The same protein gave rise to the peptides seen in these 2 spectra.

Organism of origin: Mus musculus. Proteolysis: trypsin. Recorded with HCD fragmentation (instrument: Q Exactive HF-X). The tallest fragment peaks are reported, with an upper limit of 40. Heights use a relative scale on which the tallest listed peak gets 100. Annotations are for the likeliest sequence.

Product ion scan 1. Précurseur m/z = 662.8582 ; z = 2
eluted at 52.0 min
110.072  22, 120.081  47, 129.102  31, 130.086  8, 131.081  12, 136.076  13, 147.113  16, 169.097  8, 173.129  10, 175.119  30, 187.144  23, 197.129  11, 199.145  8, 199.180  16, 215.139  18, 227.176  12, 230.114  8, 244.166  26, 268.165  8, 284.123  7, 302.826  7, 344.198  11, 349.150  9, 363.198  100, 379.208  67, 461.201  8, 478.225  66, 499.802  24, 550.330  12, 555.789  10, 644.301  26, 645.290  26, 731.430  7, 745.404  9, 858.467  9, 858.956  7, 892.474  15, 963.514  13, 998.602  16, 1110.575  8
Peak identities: y1 at 147.113; y2 at 244.166; y6 at 745.404; y7 at 892.474; y8 at 963.514; y9 at 1110.575; y9^2 at 555.789; b2 at 215.139; y1-18 at 129.102; y1-17 at 130.086; b2-18 at 197.129; b3-18 at 344.198; a2 at 187.144; Imm-F at 120.081
Proposed peptide: LTFAFNQMKPK 99%

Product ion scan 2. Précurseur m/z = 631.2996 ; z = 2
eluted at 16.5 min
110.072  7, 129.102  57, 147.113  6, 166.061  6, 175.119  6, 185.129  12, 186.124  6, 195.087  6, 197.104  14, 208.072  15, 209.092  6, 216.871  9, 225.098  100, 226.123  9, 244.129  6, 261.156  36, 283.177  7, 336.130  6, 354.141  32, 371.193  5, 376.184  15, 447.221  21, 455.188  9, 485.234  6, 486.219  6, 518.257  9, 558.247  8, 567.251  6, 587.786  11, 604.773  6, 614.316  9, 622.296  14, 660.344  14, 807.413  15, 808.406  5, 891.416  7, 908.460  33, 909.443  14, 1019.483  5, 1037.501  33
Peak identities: y1 at 147.113; y6 at 660.344; y7 at 807.413; y8 at 908.460; y9 at 1037.501; y10^2 at 587.786; b2 at 225.098; b3 at 354.141; b4 at 455.188; b10^2 at 558.247; y1-18 at 129.102; y2-18 at 244.129; y9-18 at 1019.483; b3-18 at 336.130; a2 at 197.104; precursor-18^2 at 622.296; Imm-H at 110.072
Proposed peptide: SHETFGNRADK 99%

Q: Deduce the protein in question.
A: Transient receptor potential cation channel subfamily M member 7 (Trpm7, Q923J1).